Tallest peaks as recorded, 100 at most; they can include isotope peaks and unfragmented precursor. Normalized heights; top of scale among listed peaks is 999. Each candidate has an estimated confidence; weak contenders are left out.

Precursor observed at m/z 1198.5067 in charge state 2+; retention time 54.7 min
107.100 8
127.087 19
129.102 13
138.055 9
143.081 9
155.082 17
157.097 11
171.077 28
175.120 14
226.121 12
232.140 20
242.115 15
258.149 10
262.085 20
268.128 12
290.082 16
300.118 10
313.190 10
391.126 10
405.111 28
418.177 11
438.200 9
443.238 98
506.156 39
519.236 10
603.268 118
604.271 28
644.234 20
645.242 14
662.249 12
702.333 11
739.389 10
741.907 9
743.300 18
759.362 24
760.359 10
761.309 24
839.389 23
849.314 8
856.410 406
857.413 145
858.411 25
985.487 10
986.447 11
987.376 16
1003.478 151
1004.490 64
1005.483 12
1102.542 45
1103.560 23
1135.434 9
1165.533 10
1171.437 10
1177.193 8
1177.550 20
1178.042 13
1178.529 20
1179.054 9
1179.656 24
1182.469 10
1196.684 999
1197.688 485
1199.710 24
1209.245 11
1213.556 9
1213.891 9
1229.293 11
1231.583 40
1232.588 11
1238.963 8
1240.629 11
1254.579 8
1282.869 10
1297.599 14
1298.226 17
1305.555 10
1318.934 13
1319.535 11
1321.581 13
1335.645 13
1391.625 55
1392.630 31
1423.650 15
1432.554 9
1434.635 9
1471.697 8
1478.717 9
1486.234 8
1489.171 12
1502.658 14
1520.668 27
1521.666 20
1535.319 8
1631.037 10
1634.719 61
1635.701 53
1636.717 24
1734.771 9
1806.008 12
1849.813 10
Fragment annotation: 175.12 = y(1) +R | 232.14 = y(2) +G | 443.24 = y(4) +PN | 603.27 = y(5) +C[Carbamidomethyl] | 702.33 = y(6) +V | 759.36 = y(7) +G | 856.41 = y(8) +P | 1003.48 = y(9) +F | 1102.54 = y(10) +V | 1231.58 = y(11) +E | 1391.63 = y(12) +C[Carbamidomethyl] | 1520.67 = y(13) +E | 1634.72 = y(14) +N | 157.10 = b(2) +GV | 258.15 = b(3) +T | 418.18 = b(4) +C[Carbamidomethyl] | 662.25 = b(6) +ED | 761.31 = b(7) +V | 839.39 = y(8)-NH3 | 986.45 = y(9)-NH3 | 1502.66 = y(13)-H2O | 644.23 = b(6)-H2O | 743.30 = b(7)-H2O | 987.38 = b(9)-NH3 | 129.10 = a(2) | 127.09 = int(PG-CO) | 155.08 = int(PG) | 262.09 = int(TC[Carbamidomethyl]) | 290.08 = int(C[Carbamidomethyl]E) | 391.13 = int(TC[Carbamidomethyl]E) | 405.11 = int(C[Carbamidomethyl]ED) | 506.16 = int(TC[Carbamidomethyl]ED) | 604.27 = y(5) M+1 | 645.24 = b(6)-H2O M+1 | 760.36 = y(7) M+1 | 857.41 = y(8) M+1 | 858.41 = y(8) M+2 | 1004.49 = y(9) M+1 | 1232.59 = y(11) M+1 | 1392.63 = y(12) M+1 | 1521.67 = y(13) M+1
Suggested sequence: GVTC[Carbamidomethyl]EDVNEC[Carbamidomethyl]EVFPGVC[Carbamidomethyl]PNGR at M+1 (moderate, 65%) or GVTC[Carbamidomethyl]EDVN[Deamidated]EC[Carbamidomethyl]EVFPGVC[Carbamidomethyl]PNGR (very low, 20%)
Protein: Fibrillin-2 (Fbn2, Q61555) | Residues: 943-963 | Organism: Mus musculus | Measured neutral mass: 2394.999 Da (M+1 peak)

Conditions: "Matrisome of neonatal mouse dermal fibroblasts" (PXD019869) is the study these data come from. Material from Mus musculus was analysed. Fibroblast-derived ECM decellularized (Triton X-100, ammonium hydroxide), solubilized in 8 M urea/DTT, deglycosylated, Lys-C/trypsin digested; nanoLC C18 120-min gradient, Orbitrap Velos Pro, data-dependent top-10 HCD. Experimental condition: material: extracellular matrix deposited by neonatal dermal fibroblasts; genotype: wild type; extract: decellularized matrix, urea solubilized, deglycosylated, Lys-C/trypsin digest. Cleaved with trypsin. Instrument | LTQ Orbitrap Velos.